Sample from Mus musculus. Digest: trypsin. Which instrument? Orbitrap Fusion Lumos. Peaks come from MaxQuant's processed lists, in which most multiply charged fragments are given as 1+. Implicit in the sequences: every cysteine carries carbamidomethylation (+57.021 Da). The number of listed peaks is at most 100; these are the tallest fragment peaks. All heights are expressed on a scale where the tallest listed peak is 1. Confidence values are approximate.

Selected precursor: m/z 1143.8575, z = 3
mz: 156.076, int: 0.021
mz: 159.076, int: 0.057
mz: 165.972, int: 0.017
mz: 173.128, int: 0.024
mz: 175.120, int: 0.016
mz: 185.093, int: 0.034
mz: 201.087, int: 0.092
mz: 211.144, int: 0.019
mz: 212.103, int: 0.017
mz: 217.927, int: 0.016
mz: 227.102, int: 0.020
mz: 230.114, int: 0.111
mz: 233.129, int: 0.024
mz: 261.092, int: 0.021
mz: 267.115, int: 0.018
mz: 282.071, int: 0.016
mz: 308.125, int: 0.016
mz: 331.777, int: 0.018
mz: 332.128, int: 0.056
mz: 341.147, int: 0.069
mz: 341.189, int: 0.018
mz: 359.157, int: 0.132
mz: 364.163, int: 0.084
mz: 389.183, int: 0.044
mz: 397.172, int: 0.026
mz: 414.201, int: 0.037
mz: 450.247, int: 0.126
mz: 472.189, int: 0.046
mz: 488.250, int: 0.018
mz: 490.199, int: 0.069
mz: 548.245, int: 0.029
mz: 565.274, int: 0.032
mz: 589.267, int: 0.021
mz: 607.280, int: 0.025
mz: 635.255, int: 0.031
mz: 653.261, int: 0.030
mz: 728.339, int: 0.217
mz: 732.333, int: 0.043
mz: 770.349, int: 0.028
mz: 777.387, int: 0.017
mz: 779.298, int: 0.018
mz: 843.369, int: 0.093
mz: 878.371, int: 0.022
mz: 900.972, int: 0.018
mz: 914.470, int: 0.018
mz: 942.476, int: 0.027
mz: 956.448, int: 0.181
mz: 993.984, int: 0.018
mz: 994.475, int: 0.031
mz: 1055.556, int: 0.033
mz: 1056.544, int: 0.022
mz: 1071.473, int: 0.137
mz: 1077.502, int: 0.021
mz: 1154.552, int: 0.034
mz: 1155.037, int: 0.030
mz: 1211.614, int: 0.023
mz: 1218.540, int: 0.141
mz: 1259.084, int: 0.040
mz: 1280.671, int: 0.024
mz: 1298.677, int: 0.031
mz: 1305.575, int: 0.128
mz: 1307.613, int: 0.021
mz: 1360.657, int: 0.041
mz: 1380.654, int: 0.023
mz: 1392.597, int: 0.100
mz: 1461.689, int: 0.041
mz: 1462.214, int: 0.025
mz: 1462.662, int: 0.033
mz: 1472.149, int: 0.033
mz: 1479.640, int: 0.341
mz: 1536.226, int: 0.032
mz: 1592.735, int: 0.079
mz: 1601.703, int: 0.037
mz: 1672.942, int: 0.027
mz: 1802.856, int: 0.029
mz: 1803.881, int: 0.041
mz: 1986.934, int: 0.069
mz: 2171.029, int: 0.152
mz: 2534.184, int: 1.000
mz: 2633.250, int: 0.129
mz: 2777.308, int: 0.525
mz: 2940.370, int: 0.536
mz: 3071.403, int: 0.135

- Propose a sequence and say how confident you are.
  #1 SAAEMYGSVPEHPSPSPLLSSSFDLDYDFQR - confident, 99%

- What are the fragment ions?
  [(175.120, "y1"), (450.247, "y3"), (565.274, "y4"), (728.339, "y5"), (843.369, "y6"), (956.448, "y7"), (1071.473, "y8"), (1218.540, "y9"), (1305.575, "y10"), (1392.597, "y11"), (1479.640, "y12"), (1592.735, "y13"), (1802.856, "y15"), (1986.934, "y17"), (993.984, "y17++"), (2171.029, "y19"), (1154.552, "y20++"), (2534.184, "y22"), (2633.250, "y23"), (1360.657, "y24++"), (2777.308, "y25"), (2940.370, "y26"), (3071.403, "y27"), (1536.226, "y27++"), (159.076, "b2"), (230.114, "b3"), (359.157, "b4"), (490.199, "b5"), (653.261, "b6"), (548.245, "y4-NH3"), (1077.502, "y19-NH3++"), (1259.084, "y22-NH3++"), (1380.654, "y25-NH3++"), (1461.689, "y26-H2O++"), (212.103, "b3-H2O"), (341.147, "b4-H2O"), (472.189, "b5-H2O"), (635.255, "b6-H2O"), (779.298, "b8-H2O"), (878.371, "b9-H2O"), (185.093, "int(PS)"), (201.087, "int(AE)"), (211.144, "int(PL)"), (227.102, "int(PE)"), (261.092, "int(EM)"), (308.125, "int(YGS)"), (332.128, "int(AEM)"), (364.163, "int(PEH)")]

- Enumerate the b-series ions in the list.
  b2, b3, b4, b5 and b6.